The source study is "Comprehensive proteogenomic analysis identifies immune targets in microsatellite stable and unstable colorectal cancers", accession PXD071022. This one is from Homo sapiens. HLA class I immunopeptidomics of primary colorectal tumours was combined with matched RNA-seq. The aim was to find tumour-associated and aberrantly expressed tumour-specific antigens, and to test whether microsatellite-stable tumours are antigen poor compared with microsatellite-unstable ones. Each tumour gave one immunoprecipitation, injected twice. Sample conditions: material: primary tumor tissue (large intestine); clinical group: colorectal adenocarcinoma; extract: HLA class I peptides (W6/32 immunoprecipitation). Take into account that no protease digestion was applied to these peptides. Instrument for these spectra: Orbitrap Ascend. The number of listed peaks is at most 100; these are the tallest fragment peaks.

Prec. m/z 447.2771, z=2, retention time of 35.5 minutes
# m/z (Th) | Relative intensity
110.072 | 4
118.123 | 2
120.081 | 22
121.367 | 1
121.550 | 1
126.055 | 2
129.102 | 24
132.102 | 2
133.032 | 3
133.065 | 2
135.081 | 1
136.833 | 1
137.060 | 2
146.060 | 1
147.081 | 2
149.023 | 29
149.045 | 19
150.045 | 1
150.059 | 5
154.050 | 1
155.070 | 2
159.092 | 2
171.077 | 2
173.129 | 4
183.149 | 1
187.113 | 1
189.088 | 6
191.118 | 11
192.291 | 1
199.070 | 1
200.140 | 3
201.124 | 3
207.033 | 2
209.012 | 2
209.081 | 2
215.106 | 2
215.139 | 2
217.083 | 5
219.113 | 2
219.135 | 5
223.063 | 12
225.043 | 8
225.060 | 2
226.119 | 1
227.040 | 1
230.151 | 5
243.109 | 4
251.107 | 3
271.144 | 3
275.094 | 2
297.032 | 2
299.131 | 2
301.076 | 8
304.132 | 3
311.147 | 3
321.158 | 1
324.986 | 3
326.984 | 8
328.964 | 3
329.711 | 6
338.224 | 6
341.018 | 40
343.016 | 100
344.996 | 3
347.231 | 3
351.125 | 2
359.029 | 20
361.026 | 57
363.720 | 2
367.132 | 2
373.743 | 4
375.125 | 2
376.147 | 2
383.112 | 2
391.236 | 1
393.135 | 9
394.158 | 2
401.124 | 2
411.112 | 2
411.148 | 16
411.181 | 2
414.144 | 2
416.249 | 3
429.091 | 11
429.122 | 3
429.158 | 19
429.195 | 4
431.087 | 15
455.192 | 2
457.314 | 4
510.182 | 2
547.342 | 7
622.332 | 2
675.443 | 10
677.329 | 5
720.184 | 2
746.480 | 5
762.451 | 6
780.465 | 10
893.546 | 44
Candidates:
1. FAKVTKSL | 90%
PTMs: none
Chemical formula: C42H72N10O11
Theoretical neutral mass: 892.5382 Da
Precursor error: +1.6 ppm
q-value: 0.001
Organism: Homo sapiens
Measured neutral mass: 892.540 Da
Peak annotations: 120.081 (imm F); 132.102 (y1); 191.118 (a2); 201.124 (y2-H2O); 219.113 (b2); 219.135 (y2); 329.711 (y6-NH3(2+)); 338.224 (y6(2+)); 347.231 (y3); 373.743 (y7(2+)); 547.342 (y5); 675.443 (y6); 746.480 (y7); 762.451 (b7); 893.546 (prec)